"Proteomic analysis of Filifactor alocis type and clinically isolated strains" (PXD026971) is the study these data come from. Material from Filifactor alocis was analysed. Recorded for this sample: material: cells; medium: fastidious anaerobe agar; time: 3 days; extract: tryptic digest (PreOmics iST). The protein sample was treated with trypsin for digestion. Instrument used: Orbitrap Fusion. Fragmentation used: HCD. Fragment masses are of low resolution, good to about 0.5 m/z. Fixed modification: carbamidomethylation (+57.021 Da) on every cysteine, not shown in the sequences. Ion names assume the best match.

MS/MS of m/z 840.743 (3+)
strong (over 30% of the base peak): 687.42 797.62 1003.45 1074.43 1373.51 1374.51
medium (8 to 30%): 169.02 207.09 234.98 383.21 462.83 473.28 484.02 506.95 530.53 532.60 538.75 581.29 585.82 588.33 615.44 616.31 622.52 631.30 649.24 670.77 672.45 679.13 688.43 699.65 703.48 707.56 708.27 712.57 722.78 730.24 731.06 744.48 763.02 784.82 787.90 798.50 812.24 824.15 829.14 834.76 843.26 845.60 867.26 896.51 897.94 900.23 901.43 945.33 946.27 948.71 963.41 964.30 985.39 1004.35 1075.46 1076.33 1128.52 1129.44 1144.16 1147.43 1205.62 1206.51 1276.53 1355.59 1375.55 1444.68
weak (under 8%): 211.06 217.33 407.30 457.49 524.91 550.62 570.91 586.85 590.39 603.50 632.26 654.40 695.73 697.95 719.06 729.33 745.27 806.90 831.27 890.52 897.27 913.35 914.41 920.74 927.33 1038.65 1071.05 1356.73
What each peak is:
| m/z | ion |
|---|---|
| 383.21 | y3 |
| 484.02 | y4 |
| 631.30 | y5 |
| 730.24 | y6 |
| 946.27 | y8 |
| 1003.45 | y9 |
| 1074.43 | y10 |
| 1205.62 | y11 |
| 1276.53 | y12 |
| 1373.51 | y13 |
| 687.42 | y13^2+ |
| 1444.68 | y14 |
| 722.78 | y14^2+ |
| 1038.65 | y20^2+ |
| 234.98 | b2 |
| 963.41 | b9 |
| 1147.43 | b11 |
| 622.52 | b12^2+ |
| 787.90 | b16^2+ |
| 985.39 | y9-H2O |
| 831.27 | b8-H2O |
| 649.24 | b13-H2O^2+ |
| 945.33 | b19^2+ or b9-H2O |
| 834.76 | precursor-H2O^3+ |
| 964.30 | b9 isotope |
| 1004.35 | y9 isotope |
| 1075.46 | y10 isotope |
| 1206.51 | y11 isotope |
| 1374.51 | y13 isotope |
Peptide call: M[Oxidation]SPLSDTTNLAPAMAGTDVFTHVK [0.99]
Modifications: oxidation on M1
Molecular formula: C108H174N28O37S2
Theoretical neutral mass: 2519.2036 Da
Intensity explained: 42%
Cleavages seen: 14 of 23
Species: Filifactor alocis
Precursor neutral mass: 2519.207 Da
Order not shown by the fragments: M1-S2, P3-L4, S5-N9, T17-D18, H22-K24